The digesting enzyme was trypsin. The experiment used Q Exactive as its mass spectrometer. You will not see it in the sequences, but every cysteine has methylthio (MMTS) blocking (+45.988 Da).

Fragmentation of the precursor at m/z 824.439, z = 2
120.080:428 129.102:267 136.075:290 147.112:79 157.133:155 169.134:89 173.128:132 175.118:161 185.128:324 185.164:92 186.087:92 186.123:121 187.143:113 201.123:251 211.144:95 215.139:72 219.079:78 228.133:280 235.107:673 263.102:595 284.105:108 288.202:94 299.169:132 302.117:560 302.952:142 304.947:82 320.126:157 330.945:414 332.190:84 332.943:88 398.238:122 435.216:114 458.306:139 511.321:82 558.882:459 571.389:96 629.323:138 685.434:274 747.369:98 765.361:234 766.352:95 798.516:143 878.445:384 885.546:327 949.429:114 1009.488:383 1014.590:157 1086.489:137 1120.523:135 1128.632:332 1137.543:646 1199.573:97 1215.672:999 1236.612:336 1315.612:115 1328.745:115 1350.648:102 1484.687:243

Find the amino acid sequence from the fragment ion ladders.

Charge 2+ and m/z 824.439 put the neutral mass of the precursor at 1646.863 Da.

The y ladder begins at 19.018 (water plus a proton) and is read from the C-terminus:
y1 175.118: +156.100 = R
y2 288.202: +113.084 = L/I
y4 458.306: +170.104 = a gap that could be A + V, or G + L/I
y5 571.389: +113.083 = L/I
y6 685.434: +114.045 = N
y7 798.516: +113.082 = L/I
y8 885.546: +87.030 = S
y9 1014.590: +129.044 = E
y10 1128.632: +114.042 = N
y11 1215.672: +87.040 = S
y12 1328.745: +113.073 = L/I
Intact peptide (MH+) less the final y ion: 319.13 = an unresolved gap

For the b series, read from the N-terminus and start from a proton (1.007):
b2 219.079: +218.072 = a gap that could be A + M(+15.99), or M + S
b3 320.126: +101.047 = T

These steps get as far as {218.072}TLSNESLNL{170.104}LR, leaving the gaps open. Any L could be I.

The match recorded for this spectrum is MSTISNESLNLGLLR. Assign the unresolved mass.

MS accounts for the 218.072 gap (calc. 218.073).
GL accounts for the 170.104 gap (calc. 170.106).
Whole peptide: calculated 1646.866 Da, measured 1646.863.

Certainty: 0.99
Explained peaks:
175.12 y1
219.08 b2
288.20 y2
302.12 b3-H2O
320.13 b3
398.24 LNLG internal
458.31 y4
571.39 y5
685.43 y6
798.52 y7
885.55 y8
1014.59 y9
1128.63 y10
1215.67 y11
1328.75 y12